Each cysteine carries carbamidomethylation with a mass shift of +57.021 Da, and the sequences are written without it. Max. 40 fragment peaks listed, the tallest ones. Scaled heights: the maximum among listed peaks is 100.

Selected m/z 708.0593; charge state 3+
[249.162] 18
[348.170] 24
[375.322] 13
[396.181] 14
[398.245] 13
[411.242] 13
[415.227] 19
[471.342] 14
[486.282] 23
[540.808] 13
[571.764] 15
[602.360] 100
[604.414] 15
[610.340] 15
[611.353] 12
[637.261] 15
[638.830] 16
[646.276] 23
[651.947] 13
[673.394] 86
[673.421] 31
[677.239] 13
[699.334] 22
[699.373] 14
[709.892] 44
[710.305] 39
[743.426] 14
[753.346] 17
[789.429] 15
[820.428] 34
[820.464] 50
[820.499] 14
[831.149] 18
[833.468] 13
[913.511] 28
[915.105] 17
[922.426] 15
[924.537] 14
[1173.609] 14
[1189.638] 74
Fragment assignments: y5 at 602.360 | y6 at 673.394 | y7 at 820.464 | b11 at 1189.638 | b4-H2O at 415.227 | a2 at 249.162
Call: YLVGDKITLADLFAVQSIR
Match confidence: possible
Measured neutral mass: 2121.156 Da

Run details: The digesting enzyme was trypsin. Acquired on autoflex with CID.